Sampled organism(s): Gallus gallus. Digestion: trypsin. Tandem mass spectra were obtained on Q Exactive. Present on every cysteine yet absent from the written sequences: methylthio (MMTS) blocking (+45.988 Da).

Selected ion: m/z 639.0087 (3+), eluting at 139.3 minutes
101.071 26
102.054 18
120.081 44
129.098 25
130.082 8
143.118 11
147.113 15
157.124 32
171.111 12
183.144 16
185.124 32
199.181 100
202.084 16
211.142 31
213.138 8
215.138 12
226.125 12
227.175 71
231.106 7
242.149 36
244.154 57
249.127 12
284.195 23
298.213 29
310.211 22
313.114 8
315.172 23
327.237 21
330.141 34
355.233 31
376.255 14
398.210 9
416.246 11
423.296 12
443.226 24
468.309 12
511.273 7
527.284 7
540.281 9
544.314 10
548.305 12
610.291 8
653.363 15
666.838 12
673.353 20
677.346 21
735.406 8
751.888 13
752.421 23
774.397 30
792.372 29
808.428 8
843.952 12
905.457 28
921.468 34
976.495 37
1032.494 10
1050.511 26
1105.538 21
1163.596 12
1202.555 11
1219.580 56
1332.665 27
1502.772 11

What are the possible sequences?
SNQLPLVIEFTEQTAPK
Estimated confidence: secure

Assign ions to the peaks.
147.113,y1
416.246,y4
544.314,y5
673.353,y6
774.397,y7
921.468,y8
1050.511,y9
1163.596,y10
202.084,b2
330.141,b3
443.226,b4
540.281,b5
653.363,b6
527.284,y5-17
1032.494,y9-18
313.114,b3-17
735.406,b7-17
310.211,internal PLV
423.296,internal LPLV
101.071,imm. Q
102.054,imm. E
120.081,imm. F

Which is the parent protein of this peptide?
Protein disulfide-isomerase (P4HB, P09102), residues 236 to 252.

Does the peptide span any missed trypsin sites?
No missed sites.